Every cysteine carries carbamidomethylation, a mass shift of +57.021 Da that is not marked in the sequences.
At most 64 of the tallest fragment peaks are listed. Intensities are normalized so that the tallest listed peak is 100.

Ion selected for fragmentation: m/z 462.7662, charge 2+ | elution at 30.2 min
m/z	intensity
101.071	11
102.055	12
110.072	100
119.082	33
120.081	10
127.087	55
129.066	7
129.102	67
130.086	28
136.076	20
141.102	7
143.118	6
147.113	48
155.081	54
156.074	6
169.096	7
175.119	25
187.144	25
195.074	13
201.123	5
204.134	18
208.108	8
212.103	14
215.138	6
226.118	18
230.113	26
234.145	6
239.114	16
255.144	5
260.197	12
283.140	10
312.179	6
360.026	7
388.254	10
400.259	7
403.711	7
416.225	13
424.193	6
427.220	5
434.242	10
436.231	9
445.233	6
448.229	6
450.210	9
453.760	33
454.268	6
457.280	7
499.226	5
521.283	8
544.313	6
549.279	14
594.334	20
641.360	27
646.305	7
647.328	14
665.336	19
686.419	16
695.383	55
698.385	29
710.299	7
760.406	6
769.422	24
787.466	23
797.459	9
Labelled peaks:
147.11 → y1
260.20 → y2
388.25 → y4
686.42 → y7
787.47 → y8
239.11 → b2
424.19 → b4
665.34 → b7
129.10 → y1-H2O
130.09 → y1-NH3
647.33 → b7-H2O
760.41 → b8-H2O
453.76 → prec-H2O++
101.07 → Q immonium
110.07 → H immonium
Top hit: HTGQIGALK 99%
Chemical formula: C40H69N13O12; Calculated monoisotopic mass: 923.5189 Da; Precursor error: -1.1 ppm; Explained intensity: 37%; Bond coverage: 6 of 8; From protein: Threonine--tRNA ligase, mitochondrial (Tars2, Q3UQ84); Protein positions: 252-260; Measured neutral mass: 923.518 Da
Probable co-eluting peptide: GPAGPSGPVGK (2+, m/z 462.25): b2 155.08, y2 204.13, b3 226.12, b4 283.14, y7 641.36, y8 698.39, y9 769.42

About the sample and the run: Sample from Mus musculus. Experimental condition: genotype: wild type; material: bladder; extract: integral membrane fraction (carbonate-extracted); time: adult. Digestion enzyme: trypsin.